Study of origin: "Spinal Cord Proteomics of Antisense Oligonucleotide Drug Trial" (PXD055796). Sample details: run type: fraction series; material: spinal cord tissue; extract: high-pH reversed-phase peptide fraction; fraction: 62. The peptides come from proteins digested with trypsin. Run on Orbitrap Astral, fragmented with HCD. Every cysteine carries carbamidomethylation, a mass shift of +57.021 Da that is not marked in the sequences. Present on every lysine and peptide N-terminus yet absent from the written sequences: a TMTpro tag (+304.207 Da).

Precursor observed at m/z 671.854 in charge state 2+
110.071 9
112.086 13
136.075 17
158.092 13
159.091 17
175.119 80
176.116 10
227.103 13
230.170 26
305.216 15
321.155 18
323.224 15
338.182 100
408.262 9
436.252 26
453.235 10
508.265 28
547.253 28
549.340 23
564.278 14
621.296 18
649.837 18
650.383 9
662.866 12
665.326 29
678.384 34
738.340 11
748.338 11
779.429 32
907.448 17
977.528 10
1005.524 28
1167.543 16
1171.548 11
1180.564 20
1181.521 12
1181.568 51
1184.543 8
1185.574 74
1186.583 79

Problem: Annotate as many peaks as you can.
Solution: immonium R-17 (112.086) | immonium Y (136.075) | y1-17 (158.092) | y1 (175.119) | internal PE (227.103) | tag ion (305.216) | y2-17 (321.155) | y2 (338.182) | a1 (408.262) | b1 (436.252) | y4-17 (547.253) | b2 (549.340) | y4 (564.278) | a3 (650.383) | y5 (665.326) | b3 (678.384) | b4 (779.429) | y7 (907.448) | a6 (977.528) | b6 (1005.524)

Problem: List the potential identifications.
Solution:
  MLETPEYR (99%)

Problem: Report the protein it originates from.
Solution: CYFIP-related Rac1 interactor A (CYRIA, Q9H0Q0), residues 233 to 240; the same sequence is also encoded elsewhere (other genes: 1).